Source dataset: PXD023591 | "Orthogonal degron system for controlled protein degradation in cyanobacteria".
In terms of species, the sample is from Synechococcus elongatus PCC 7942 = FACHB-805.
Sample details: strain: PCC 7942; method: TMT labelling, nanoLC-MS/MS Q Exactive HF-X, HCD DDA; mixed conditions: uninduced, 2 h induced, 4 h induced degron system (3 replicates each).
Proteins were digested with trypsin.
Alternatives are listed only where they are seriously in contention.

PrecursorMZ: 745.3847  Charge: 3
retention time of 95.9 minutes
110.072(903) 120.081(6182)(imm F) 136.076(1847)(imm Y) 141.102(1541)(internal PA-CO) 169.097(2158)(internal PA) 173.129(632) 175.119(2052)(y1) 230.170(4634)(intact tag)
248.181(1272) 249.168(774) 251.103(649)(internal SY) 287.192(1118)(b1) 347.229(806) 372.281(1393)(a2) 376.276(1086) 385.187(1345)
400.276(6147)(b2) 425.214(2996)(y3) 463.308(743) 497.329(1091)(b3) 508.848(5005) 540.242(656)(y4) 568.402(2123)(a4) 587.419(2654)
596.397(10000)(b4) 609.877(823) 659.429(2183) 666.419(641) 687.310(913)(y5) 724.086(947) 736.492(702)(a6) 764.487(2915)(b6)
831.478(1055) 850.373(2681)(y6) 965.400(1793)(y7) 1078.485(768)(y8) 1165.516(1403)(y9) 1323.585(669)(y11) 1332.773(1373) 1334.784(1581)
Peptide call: (+229.16)-GIPVPAFSASLDYFDSYR
Estimated probability: 99%
Formula: C102[13C]4H153N22[15N]O30; Calculated mass: 2233.1258 Da; Precursor error: +2.9 ppm; Share of listed intensity explained: 70%; Backbone bonds with an ion: 14 of 17; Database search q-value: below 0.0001; Stretches of unproven order: P5-A6, S8-A9, S16-Y17